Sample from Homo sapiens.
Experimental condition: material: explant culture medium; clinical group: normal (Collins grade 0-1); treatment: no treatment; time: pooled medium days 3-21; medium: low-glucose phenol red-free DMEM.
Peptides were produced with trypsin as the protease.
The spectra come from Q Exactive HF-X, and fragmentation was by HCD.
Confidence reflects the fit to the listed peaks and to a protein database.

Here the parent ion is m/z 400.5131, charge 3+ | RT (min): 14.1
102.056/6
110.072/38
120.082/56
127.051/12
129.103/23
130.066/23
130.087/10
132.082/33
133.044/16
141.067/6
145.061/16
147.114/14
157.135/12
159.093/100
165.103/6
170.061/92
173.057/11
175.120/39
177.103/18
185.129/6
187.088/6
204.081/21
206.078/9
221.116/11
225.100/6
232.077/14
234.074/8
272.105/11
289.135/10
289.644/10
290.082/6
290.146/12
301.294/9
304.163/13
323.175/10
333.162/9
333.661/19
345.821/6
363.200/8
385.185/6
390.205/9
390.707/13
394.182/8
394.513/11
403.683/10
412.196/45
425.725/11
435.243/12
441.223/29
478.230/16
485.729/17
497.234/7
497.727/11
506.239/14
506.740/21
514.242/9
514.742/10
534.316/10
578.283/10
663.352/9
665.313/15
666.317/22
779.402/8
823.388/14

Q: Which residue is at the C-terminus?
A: Lysine, symbol K.

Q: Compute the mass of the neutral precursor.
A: It is 1198.517 Da, since (m/z − 1.00728) × 3 gives that value.

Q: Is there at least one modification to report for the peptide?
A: Yes, report carbamidomethylation on C5 and carbamidomethylation on C8.

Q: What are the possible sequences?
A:
  DGGFC(+57.02)EVC(+57.02)KK, 99%

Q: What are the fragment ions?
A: y1 147.11, y3 435.24, y4 534.32, y5 663.35, y6 823.39, y6^2 412.20, y7^2 485.73, y8^2 514.24, b2 173.06, y1-H2O 129.10, y1-NH3 130.09, y5-H2O^2 323.18, y6-NH3^2 403.68, a2 145.06, parent-H2O^3 394.51, imm E 102.06, imm F 120.08, imm C(cam) 133.04, y8^2 M+1 514.74